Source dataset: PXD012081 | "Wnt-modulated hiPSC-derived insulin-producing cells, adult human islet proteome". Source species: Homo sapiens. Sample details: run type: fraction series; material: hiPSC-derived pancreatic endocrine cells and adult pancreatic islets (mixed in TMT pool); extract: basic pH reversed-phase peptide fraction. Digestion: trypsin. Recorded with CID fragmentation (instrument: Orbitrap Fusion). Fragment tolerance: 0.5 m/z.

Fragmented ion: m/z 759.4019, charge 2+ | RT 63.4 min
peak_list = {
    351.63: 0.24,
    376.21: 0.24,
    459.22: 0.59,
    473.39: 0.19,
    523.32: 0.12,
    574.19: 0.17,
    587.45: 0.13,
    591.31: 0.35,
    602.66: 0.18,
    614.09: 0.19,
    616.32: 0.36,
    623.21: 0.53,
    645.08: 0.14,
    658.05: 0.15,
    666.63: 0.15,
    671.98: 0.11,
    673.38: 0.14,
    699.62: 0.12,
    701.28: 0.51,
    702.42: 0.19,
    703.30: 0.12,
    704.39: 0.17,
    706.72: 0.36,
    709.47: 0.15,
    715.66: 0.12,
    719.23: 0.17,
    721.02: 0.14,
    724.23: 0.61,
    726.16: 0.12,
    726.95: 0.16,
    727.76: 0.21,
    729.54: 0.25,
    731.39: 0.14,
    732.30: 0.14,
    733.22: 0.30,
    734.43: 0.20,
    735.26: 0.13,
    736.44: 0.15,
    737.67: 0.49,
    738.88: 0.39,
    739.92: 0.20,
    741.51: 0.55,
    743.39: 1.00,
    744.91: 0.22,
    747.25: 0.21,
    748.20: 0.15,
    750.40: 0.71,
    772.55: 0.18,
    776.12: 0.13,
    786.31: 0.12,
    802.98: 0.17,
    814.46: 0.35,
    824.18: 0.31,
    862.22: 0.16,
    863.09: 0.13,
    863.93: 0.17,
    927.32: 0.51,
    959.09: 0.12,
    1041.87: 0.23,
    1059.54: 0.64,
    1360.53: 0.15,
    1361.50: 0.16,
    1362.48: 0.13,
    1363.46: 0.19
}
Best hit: (tmt)-GGDQNLLPTMSR
Conf.: 99%
Modifications: a TMT 6/10/11-plex tag on the N-terminus
Intensity explained: 25%
Cleavages seen: 5 of 11
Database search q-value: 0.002
Species: Homo sapiens
Explained peaks: 459.22 b3+; 591.31 y5+; 616.32 y11++; 673.38 a5+; 701.28 b5+; 702.42 b5+ isotope; 704.39 y6+; 750.40 parent-H2O++; 814.46 b6+; 1059.54 y9+